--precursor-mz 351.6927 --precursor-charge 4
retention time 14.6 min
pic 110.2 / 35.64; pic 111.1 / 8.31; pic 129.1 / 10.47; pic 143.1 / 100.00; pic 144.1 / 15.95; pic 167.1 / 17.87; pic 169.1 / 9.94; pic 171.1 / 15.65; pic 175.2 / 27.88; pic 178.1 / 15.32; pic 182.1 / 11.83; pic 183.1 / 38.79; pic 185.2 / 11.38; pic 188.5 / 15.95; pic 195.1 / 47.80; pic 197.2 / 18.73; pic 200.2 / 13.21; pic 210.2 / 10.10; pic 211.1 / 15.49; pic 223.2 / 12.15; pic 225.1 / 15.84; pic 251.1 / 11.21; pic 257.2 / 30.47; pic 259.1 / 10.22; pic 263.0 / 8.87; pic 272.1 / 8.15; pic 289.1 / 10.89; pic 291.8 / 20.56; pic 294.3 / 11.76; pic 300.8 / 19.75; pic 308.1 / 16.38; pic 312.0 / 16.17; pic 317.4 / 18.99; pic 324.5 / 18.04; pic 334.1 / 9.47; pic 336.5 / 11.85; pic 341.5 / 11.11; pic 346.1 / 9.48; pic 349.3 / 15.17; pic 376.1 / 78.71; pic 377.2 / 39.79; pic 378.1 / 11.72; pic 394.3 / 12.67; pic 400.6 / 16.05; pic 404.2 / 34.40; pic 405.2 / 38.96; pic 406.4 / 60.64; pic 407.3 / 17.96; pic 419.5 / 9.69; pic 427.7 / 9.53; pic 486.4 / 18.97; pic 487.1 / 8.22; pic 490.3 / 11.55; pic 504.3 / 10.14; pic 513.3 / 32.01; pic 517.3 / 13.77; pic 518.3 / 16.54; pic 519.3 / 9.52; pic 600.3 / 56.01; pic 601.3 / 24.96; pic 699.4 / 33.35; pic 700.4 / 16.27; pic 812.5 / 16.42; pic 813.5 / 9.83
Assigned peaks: 110.2 (imm. H), 143.1 (a2), 171.1 (b2), 175.2 (y1), 257.2 (y4++), 272.1 (y2-NH3), 289.1 (y2), 300.8 (y5++), 376.1 (y3), 513.3 (y4), 600.3 (y5), 601.3 (y5 isotope), 699.4 (y6), 700.4 (y6 isotope), 812.5 (y7), 813.5 (y7 isotope)
Assignment: AVQVGHLVSHSNR - secure
PTMs: none | Precursor error: -0.9 ppm | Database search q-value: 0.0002 | Organism: Methylorubrum extorquens | Precursor neutral mass: 1402.742 Da

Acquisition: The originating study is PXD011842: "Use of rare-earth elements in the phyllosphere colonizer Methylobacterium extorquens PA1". This sample is of Methylorubrum extorquens PA1 origin. The sample: strain: PA1; material: bacterial cells; setting: in planta (Arabidopsis thaliana phyllosphere). The proteins were cleaved with trypsin. Spectra were acquired by HCD fragmentation; the instrument was Orbitrap Fusion. Fragment m/z values are accurate only to about 0.5.